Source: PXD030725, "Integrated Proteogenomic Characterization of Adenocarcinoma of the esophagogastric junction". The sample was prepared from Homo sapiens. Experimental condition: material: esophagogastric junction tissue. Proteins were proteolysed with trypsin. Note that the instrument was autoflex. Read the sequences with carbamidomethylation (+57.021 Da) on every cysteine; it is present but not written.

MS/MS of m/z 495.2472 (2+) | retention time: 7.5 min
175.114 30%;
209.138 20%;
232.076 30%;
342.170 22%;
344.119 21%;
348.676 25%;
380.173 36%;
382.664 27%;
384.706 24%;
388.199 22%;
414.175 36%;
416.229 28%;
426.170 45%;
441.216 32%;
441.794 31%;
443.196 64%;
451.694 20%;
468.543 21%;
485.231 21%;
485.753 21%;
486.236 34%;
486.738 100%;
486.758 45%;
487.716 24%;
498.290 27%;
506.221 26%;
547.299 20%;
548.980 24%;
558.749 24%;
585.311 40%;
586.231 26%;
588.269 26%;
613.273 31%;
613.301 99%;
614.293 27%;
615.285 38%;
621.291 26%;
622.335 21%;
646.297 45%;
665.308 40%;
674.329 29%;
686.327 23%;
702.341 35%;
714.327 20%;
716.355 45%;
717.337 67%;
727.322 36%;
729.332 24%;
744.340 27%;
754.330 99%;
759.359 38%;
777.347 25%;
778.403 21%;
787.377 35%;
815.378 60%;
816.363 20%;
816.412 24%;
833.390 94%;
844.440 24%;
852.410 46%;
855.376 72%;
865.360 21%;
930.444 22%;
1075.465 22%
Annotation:
ion	m/z
y5	547.299
y8 +GND	833.390
b4	443.196
b6 +AV	613.301
b7 +M	744.340
b8 +A	815.378
y7-NH3++	380.173
y8-NH3	816.363
b4-NH3	426.170
a8	787.377
prec-NH3++	486.738
Peptide call: RGNDAVMAR [99%]
Modified residues: none
Elemental formula: C38H68N16O13S
Calculated monoisotopic mass: 988.4872 Da
Error: -7.5 ppm
Explained intensity: 27%
Neutral mass: 988.480 Da
Order not fixed by the main ion series: G2-D4, A5-V6